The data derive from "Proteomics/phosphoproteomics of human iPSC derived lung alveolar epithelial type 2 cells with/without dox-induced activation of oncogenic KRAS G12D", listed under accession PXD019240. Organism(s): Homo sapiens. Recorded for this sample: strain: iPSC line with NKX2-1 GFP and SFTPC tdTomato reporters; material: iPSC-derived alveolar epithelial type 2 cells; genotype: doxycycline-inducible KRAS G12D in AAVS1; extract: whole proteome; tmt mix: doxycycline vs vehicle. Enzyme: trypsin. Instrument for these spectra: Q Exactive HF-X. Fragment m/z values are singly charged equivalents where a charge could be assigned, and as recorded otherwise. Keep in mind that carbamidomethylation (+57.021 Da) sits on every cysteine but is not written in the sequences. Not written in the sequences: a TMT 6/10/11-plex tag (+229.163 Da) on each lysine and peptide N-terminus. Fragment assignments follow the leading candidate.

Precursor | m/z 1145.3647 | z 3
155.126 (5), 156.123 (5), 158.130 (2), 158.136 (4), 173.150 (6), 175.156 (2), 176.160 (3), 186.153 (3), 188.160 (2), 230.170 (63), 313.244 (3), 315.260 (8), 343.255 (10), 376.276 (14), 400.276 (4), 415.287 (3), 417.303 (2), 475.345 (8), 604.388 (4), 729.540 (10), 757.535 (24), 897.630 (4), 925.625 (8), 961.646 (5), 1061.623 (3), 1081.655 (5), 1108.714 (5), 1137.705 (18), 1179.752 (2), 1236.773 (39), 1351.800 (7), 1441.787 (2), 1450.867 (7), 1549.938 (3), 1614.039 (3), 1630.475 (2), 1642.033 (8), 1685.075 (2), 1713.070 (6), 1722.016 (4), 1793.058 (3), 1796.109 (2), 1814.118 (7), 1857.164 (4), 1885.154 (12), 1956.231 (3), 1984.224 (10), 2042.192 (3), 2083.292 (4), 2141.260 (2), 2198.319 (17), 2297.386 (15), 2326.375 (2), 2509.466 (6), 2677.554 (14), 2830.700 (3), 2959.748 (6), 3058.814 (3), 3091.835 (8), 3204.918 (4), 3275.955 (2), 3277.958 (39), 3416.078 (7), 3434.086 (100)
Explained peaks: y1 +K = 376.276, y2 +V = 475.345, y3 +E = 604.388, y4 +K = 961.646, y5 +F = 1108.714, y6 +A = 1179.752, y7 +G = 1236.773, y8 +D = 1351.800, y9 +V = 1450.867, y10 +V = 1549.938, y12 +TA = 1722.016, y13 +A = 1793.058, y15 +FK = 2297.386, y17 +PD = 2509.466, y19 +PA = 2677.554, y21 +GK = 3091.835, b1 +I = 343.255, b2 +G = 400.276, b3 +K = 757.535, b5 +PA = 925.625, b7 +PD = 1137.705, b9 +FK = 1642.033, b10 +A = 1713.070, b11 +T = 1814.118, b12 +A = 1885.154, b13 +V = 1984.224, b14 +V = 2083.292, b15 +D = 2198.319, b17 +GA = 2326.375, b19 +FK = 2830.700, b20 +E = 2959.748, b21 +V = 3058.814, b11-H2O = 1796.109, a1 = 315.260, a3 = 729.540, a5 = 897.630, a9 = 1614.039, a10 = 1685.075, a12 = 1857.164, a13 = 1956.231, precursor = 3434.086, int(GK) = 415.287, intact tag = 230.170
Peptide call: IGKPAPDFKATAVVDGAFKEVK
Probability correct: 99%
Modifications: only the fixed ones | Calculated monoisotopic mass: 3433.0723 Da | Backbone bonds with an ion: 18 of 21 | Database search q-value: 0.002 | Protein's organism: Homo sapiens | Observed mass: 3433.072 Da